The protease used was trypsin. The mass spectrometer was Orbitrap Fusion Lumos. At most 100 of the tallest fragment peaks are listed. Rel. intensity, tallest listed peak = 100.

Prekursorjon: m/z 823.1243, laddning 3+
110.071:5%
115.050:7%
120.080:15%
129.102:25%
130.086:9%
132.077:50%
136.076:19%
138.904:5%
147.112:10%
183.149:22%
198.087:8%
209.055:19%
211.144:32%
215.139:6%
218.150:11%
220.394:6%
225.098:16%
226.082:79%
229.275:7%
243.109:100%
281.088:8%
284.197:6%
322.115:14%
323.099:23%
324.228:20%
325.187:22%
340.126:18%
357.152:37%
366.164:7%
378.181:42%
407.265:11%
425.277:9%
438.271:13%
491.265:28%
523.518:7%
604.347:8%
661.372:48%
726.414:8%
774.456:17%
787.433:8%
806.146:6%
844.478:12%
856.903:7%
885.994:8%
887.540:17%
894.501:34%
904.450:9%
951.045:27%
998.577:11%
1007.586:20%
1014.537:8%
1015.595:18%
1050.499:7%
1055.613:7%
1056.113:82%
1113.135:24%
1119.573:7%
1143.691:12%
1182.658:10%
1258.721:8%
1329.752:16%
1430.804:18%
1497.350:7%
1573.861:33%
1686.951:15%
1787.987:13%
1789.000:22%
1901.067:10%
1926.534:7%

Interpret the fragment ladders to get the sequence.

Precursor (3+) at m/z 823.1243: neutral mass 2466.351 Da.

Stepping through the y ions from the C-terminus, beginning from water plus a proton (19.018):
y1 147.112: +128.094 = K
y2 218.150: +71.038 = A
y3 378.181: +160.031 = C(+57.02)
y4 491.265: +113.084 = L/I
y5 604.347: +113.082 = L/I
y6 661.372: +57.025 = G
y7 774.456: +113.084 = L/I
y8 887.540: +113.084 = L/I
y9 1015.595: +128.055 = Q
y10 1143.691: +128.096 = K
y11 1258.721: +115.030 = D
y12 1329.752: +71.031 = A
y13 1430.804: +101.052 = T
y14 1573.861: +143.057 = E(+14.02)
y15 1686.951: +113.090 = L/I
y16 1787.987: +101.036 = T
y17 1901.067: +113.080 = L/I
Step from the last y ion to MH+: 566.29 = a gap, not read here

b ladder (N-terminus first), start = proton (1.007):
b2 243.109: +242.102 = a gap, perhaps N + Q
b3 357.152: +114.043 = N
b? 894.501: +537.349 = a gap, not read here

Between the cleavages of b 357.152 and y 1901.067, by the precursor mass: 210.15 = a gap, perhaps L/I + P

So far the sequence reads [242.102]N[210.15]LTLE[Methyl]TADKQLLGLLC[Carbamidomethyl]AK, with masses in place of the unread parts. I and L are not distinguished.

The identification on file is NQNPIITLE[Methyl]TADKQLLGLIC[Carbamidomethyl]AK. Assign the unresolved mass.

NQ weighs 242.102, for the gap of 242.102.
PI weighs 210.137, for the gap of 210.15.
Calculated mass 2466.352 Da; observed 2466.351 Da.

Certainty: 90%
Interpreted peaks: b2+ (243.109), y19++ (1056.113), b2-NH3+ (226.082), y6+ (661.372), y3+ (378.181), b3+ (357.152), b8+ (894.501), y14+ (1573.861), internal PI (211.144), y4+ (491.265), y17++ (951.045), y1-H2O+ (129.102), y20++ (1113.135), internal PI-CO (183.149), internal NPI (325.187), b16-H2O+ (1789.000), internal PII (324.228), y18++ (1007.586), b3-NH3+ (340.126), y13+ (1430.804), y9+ (1015.595), y8+ (887.540), y7+ (774.456), b2-H2O+ (225.098), y12+ (1329.752), y15+ (1686.951), internal NPII (438.271), y16+ (1787.987), y10+ (1143.691), y9-NH3+ (998.577), y2+ (218.150), y17+ (1901.067), y1+ (147.112), y1-NH3+ (130.086), internal PIIT (425.277), y16-NH3++ (885.994), y11+ (1258.721), y14++ (787.433), y5+ (604.347), internal IT (215.139), internal LLG (284.197)